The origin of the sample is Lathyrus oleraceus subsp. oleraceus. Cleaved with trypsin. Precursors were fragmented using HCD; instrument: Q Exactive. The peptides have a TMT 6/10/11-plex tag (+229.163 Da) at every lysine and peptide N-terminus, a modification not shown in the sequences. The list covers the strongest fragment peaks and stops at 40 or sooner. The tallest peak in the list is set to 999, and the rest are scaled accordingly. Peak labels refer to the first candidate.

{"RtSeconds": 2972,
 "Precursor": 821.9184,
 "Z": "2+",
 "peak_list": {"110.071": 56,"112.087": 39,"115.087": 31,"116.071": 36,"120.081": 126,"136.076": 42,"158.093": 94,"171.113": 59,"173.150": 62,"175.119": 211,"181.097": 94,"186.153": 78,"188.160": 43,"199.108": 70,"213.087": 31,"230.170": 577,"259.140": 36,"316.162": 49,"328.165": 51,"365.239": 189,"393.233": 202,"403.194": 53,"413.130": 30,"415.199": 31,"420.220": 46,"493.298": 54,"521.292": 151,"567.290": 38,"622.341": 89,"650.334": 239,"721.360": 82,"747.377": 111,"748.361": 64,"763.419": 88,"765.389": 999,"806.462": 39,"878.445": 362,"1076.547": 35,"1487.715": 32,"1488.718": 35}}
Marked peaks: y7 765.39, intact tag 230.17, b5 878.45, b3 650.33, y1 175.12, b1 393.23, a1 365.24, b2 521.29, imm F 120.08, y7-H2O 747.38, y1-NH3 158.09, internal PT-H2O 181.10, a3 622.34, b4 763.42, internal PT 199.11, y7-NH3 748.36, internal PT-CO 171.11, a2 493.30, y4-NH3 403.19, y3-NH3 316.16, y4 420.22, imm Y 136.08, imm R-NH3 112.09, y5 567.29, y2-NH3 259.14, b7 1076.55, internal DP 213.09
Rank 1: YQELDPTFSGTR (confident)
PTMs: only the fixed ones; Monoisotopic mass: 1641.8201 Da; Precursor error: +1.3 ppm; Share of listed intensity explained: 87%; Bonds covered: 8 of 11; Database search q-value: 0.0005; Source protein: Alpha-soluble NSF attachment protein (KIW84_053848, A0A9D4WW82); Residues: 219-230; Precursor neutral mass: 1641.822 Da